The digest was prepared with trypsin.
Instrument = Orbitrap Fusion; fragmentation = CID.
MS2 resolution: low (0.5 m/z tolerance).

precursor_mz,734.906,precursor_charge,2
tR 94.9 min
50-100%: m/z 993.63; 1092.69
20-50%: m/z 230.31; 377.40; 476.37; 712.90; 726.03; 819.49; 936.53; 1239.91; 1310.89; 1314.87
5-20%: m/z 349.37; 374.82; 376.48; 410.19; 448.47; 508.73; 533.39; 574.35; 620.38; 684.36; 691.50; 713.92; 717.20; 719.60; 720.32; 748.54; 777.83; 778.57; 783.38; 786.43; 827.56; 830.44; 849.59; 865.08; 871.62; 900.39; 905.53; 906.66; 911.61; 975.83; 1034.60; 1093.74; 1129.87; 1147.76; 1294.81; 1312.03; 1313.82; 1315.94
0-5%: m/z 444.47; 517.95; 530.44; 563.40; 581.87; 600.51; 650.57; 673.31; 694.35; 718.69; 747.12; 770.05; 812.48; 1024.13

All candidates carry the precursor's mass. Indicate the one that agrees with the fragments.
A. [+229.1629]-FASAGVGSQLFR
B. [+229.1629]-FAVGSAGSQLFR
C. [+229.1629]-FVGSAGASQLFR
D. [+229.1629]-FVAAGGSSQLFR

C, namely [+229.1629]-FVGSAGASQLFR.

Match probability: 99%
Assignments:
- 563.40: y4
- 650.57: y5
- 778.57: y7
- 849.59: y8
- 936.53: y9
- 993.63: y10
- 1092.69: y11
- 377.40: b1
- 476.37: b2
- 533.39: b3
- 620.38: b4
- 691.50: b5
- 748.54: b6
- 819.49: b7
- 906.66: b8
- 1034.60: b9
- 1147.76: b10
- 1294.81: b11
- 349.37: a1
- 448.47: a2
- 726.03: p-H2O(2+)
- 1093.74: y11 M+1